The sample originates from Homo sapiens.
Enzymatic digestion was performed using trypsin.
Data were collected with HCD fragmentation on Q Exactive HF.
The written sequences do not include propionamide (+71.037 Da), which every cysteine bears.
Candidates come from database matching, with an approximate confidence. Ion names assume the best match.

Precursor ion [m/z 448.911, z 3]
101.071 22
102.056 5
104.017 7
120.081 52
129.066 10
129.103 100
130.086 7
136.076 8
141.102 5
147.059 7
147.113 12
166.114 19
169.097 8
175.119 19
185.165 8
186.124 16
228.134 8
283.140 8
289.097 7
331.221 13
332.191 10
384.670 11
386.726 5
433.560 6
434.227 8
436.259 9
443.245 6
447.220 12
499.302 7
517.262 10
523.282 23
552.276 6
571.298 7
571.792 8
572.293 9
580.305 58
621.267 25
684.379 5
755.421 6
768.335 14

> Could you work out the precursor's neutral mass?
That works out to 1343.711 Da: (m/z − 1.00728) × 3.

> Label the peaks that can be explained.
y2++ 166.114 | b2-NH3 169.097 | y1 175.119 | b2 186.124 | b3-NH3 283.140 | y2 331.221 | y7++ 386.726 | y8++ 436.259 | y9++ 523.282 | y5-NH3 571.298 | y10-NH3++ 571.792 | y10-NH3++ isotope 572.293 | y10++ 580.305 | y6-NH3 684.379 | y7-NH3 755.421

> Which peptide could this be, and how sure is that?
{"GKNCVAIAADRR": "confident"}

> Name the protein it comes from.
Proteasome subunit beta type-3 (PSMB3, P49720), residues 16 to 27.

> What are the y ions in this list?
y1, y2, y7, y8, y9 and y10.

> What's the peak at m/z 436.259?
The peak at m/z 436.259 is assigned to y8++, which represents the last 8 residues (VAIAADRR), charge 2+.